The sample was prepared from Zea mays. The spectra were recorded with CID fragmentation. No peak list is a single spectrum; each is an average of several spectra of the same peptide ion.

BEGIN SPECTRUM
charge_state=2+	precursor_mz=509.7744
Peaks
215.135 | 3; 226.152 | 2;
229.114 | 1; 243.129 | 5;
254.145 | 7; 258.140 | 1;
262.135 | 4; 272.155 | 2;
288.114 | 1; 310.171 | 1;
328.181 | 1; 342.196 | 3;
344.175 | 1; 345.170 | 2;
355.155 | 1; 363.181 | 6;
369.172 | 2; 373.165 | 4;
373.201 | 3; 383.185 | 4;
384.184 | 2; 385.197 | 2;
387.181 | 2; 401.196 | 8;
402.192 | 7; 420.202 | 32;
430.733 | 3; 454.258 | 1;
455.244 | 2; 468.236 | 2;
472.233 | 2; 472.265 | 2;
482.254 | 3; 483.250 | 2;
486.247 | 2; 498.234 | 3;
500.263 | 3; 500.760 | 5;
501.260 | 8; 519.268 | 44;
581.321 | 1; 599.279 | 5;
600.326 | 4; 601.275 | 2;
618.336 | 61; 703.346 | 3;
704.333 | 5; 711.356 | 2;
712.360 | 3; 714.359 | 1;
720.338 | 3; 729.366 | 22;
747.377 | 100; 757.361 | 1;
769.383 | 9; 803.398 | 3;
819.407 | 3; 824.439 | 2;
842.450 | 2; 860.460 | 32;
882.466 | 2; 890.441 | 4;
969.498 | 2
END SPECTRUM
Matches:
- GTIEVVGTDK (secure)
PTMs: none | Explained intensity: 82% | Bonds covered: 7 of 9 | Source protein: Fructose-bisphosphate aldolase, cytoplasmic isozyme (P08440) | Protein positions: 107-116
Fragment assignments:
262.14  y_2
363.18  y_3
420.20  y_4
519.27  y_5
618.34  y_6
747.38  y_7
860.46  y_8
430.73  y_8++
272.16  b_3
401.20  b_4
500.26  b_5
345.17  y_3-H2O
402.19  y_4-H2O
600.33  y_6-H2O
729.37  y_7-H2O
842.45  y_8-H2O
254.15  b_3-H2O
383.19  b_4-H2O
482.25  b_5-H2O
581.32  b_6-H2O
373.20  a_4
472.27  a_5
500.76  precursor-H2O++
215.14  TI internal
229.11  EV internal
243.13  IE internal
258.14  VGT internal
310.17  EVV-H2O internal
328.18  EVV internal
342.20  IEV internal
344.18  TIE internal
373.17  VGTD internal
385.20  EVVG internal
483.25  b_5-H2O isotope